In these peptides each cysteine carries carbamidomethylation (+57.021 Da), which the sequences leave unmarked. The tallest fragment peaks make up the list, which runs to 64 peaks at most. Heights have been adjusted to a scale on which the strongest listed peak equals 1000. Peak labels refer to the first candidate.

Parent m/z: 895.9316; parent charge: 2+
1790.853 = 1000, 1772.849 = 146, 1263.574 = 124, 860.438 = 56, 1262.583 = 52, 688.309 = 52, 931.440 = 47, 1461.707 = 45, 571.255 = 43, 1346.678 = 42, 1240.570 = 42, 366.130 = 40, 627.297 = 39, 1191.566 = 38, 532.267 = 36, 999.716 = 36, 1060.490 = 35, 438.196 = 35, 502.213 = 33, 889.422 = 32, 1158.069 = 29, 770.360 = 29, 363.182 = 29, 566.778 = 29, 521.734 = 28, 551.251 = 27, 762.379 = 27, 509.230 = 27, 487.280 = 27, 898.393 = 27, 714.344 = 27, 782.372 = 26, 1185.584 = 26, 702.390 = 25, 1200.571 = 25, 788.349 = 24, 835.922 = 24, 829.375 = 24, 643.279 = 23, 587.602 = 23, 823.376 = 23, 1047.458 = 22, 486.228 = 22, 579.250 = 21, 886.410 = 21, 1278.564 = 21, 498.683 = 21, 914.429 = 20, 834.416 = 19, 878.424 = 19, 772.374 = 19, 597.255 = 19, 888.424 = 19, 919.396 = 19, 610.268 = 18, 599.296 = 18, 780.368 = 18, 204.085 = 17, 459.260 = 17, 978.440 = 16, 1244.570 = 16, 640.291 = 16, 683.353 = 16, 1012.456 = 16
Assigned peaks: y3 = 363.182 | y8 = 860.438 | y13 = 1346.678 | y14 = 1461.707 | b5 = 502.213 | b7 = 688.309 | b9 = 931.440 | b12-18 = 1240.570 | b15-18(2+) = 770.360 | prec = 1790.853
Leading candidate: EVTN(+0.98)GVSKDPETVAESK
ID confidence: 0.60
Runners-up: -
Measured neutral mass: 1789.849 Da

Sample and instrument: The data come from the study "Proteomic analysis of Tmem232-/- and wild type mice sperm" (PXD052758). Organism of origin: Mus musculus. Sample details: material: sperm from caudal epididymis; time: 8 weeks old; multiplexed genotypes: Tmem232 knockout and wild type. Proteins were cut into peptides with trypsin. The instrument in this experiment was timsTOF Pro. The peak lists were processed by MaxQuant, which moves fragments of known charge to their 1+ m/z.